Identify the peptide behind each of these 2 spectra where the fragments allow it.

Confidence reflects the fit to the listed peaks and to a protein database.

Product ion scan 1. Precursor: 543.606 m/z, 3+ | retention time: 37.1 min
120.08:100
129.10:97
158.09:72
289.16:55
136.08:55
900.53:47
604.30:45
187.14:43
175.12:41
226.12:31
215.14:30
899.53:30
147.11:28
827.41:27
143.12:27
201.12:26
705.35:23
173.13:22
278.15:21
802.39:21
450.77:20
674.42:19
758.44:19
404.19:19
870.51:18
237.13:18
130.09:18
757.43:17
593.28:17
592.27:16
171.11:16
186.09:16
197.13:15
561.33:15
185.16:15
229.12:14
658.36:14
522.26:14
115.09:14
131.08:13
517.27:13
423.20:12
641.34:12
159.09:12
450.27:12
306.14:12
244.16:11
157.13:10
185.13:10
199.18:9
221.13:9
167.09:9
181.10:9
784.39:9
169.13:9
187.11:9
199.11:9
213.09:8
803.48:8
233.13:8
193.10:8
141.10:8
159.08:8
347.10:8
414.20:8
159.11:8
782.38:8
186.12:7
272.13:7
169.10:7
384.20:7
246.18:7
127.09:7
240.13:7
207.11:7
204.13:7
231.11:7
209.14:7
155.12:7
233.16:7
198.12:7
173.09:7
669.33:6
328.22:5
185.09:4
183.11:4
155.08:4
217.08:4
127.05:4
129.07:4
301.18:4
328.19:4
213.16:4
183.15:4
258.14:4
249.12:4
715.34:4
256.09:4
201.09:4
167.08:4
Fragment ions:
| m/z | ion |
|---|---|
| 175.12 | y1 +R |
| 289.16 | y2 +N |
| 404.19 | y3 +D |
| 517.27 | y4 +I |
| 604.30 | y5 +S |
| 705.35 | y6 +T |
| 159.08 | b1 +[Carbamidomethyl]-T |
| 306.14 | b2 +F |
| 641.34 | b5 +VHV |
| 827.41 | b7 +AD |
| 414.20 | b7^2 |
| 158.09 | y1-NH3 |
| 272.13 | y2-NH3 |
| 784.39 | y7-H2O |
| 131.08 | a1 |
| 278.15 | a2 |
| 423.20 | internal HVAD |
| 120.08 | F immonium |
Top candidate: [Carbamidomethyl]-TFVHVADPTSIDNR
How sure: 0.70
Also possible: TFVH[Carbamidomethyl]VADPTSIDNR, probability 0.15
Positional isomers that this scan does not fully resolve.
Species: Phaeodactylum tricornutum

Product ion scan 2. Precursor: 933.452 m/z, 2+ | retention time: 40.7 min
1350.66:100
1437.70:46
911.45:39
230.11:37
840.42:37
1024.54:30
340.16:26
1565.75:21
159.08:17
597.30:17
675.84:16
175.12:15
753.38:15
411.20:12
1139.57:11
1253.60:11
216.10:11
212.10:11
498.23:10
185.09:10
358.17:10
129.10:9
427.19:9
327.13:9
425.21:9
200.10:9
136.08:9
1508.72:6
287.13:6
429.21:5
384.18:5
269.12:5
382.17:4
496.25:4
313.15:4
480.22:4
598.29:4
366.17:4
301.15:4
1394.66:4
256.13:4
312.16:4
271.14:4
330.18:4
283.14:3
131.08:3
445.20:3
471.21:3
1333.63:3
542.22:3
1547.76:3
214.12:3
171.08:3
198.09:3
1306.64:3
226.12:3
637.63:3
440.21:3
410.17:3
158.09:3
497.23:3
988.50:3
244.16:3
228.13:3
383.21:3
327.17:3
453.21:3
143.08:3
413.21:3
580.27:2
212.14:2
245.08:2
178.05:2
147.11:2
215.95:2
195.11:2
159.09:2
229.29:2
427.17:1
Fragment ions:
| m/z | ion |
|---|---|
| 175.12 | y1 +R |
| 425.21 | y3 +SY |
| 496.25 | y4 +A |
| 597.30 | y5 +T |
| 753.38 | y7 +GV |
| 840.42 | y8 +S |
| 911.45 | y9 +A |
| 1024.54 | y10 +L |
| 1139.57 | y11 +D |
| 1253.60 | y12 +N |
| 1350.66 | y13 +P |
| 675.84 | y13^2 |
| 1437.70 | y14 +S |
| 1508.72 | y15 +A |
| 1565.75 | y16 +G |
| 159.08 | b2 +SA |
| 230.11 | b3 +A |
| 301.15 | b4 +A |
| 358.17 | b5 +G |
| 429.21 | b6 +A |
| 158.09 | y1-NH3 |
| 580.27 | y5-NH3 |
| 1333.63 | y13-NH3 |
| 212.10 | b3-H2O |
| 283.14 | b4-H2O |
| 340.16 | b5-H2O |
| 411.20 | b6-H2O |
| 498.23 | b7-H2O |
| 131.08 | a2 |
| 330.18 | a5 |
| 143.08 | internal AA |
| 185.09 | internal SP |
| 198.09 | internal GAS-H2O |
| 200.10 | internal AAG |
| 214.12 | internal AAA |
| 216.10 | internal GAS |
| 256.13 | internal ASP |
| 271.14 | internal AAAG |
| 287.13 | internal AGAS |
| 313.15 | internal GASP |
| 327.13 | internal PND |
| 440.21 | internal PNDL |
| 136.08 | Y immonium |
Top candidate: SAAAGASPNDLASGVTASYR
How sure: 0.99
Explained intensity: 83%
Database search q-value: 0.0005
Species: Phaeodactylum tricornutum
Peptide ends: one end was not made by the enzyme

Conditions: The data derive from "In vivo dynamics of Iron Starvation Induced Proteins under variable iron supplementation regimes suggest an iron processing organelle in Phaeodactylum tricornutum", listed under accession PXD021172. This one is from Phaeodactylum tricornutum. The study follows the in vivo localisation of fluorescently tagged iron starvation induced proteins in the diatom Phaeodactylum tricornutum under different iron sources and iron status. A global proteomic analysis compared iron-deficient cells with iron-deficient cells exposed to the siderophore-analogue gallium-desferrichrome (Ga(III)-DFCH) to identify cellular responses to siderophores. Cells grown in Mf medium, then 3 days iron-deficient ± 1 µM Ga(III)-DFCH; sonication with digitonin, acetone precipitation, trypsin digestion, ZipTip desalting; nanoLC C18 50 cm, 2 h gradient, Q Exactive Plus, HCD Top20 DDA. Experimental condition: material: cells. The peptides result from digestion with trypsin. Instrument used: Q Exactive Plus.